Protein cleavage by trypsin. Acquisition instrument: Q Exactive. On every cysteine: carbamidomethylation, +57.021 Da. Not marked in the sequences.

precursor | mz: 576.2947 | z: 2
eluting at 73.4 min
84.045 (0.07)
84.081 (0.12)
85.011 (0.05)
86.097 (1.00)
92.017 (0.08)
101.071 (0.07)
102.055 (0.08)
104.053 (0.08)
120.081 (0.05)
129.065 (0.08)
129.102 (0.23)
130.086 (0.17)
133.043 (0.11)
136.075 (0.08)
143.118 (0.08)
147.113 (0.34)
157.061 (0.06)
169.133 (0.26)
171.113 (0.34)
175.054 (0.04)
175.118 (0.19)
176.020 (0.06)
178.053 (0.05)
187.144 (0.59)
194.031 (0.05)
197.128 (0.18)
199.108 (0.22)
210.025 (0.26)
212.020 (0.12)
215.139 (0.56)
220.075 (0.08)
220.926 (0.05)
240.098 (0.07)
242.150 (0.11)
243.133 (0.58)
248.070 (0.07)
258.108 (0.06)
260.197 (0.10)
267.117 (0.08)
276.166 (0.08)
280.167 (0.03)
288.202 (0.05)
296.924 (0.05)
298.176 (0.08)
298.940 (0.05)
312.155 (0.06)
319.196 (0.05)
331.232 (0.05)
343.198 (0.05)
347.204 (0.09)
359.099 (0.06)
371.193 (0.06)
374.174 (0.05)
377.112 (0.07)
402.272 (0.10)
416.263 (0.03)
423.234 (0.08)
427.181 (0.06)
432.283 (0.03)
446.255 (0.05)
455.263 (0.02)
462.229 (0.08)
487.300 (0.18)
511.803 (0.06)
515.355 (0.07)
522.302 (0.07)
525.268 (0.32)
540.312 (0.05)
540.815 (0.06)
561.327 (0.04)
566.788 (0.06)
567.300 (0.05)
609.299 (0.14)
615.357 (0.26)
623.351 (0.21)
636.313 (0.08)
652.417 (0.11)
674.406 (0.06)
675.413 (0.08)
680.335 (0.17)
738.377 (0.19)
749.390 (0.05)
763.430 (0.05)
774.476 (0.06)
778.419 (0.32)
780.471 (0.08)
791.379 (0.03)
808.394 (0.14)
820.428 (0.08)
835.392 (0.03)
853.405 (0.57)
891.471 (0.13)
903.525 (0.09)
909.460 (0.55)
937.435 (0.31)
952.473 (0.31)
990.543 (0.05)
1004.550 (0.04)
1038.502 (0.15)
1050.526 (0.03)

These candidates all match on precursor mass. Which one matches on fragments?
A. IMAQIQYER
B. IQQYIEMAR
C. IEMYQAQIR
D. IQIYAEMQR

Option C: IEMYQAQIR. b and y ions with a match: 2 for A, 3 for B, 10 for C and 3 for D.

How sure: very likely
Other contenders: TPVDDTVFTR at M+1 [long shot]
Matched peaks for the leading candidate: immonium E-H2O = 84.045, immonium L/I = 86.097, immonium Q = 101.071, immonium E = 102.055, immonium M = 104.053, immonium Y = 136.075, y1 = 175.118, a2 = 215.139, b2 = 243.133, y2 = 288.202, b3 = 374.174, y3 = 416.263, y4 = 487.300, y5 = 615.357, y6 = 778.419, y7 = 909.460, y8 = 1038.502
Looks chimeric with: AGLEQHIAALK [z=2] - b2 = 129.065, y1 = 147.113, b3 = 242.150, y2 = 260.197, y3 = 331.232, b4 = 371.193, y4 = 402.272, y5 = 515.355, b6 = 636.313, y6 = 652.417, b7 = 749.390, y7 = 780.471, b8 = 820.428, b9 = 891.471, b10 = 1004.550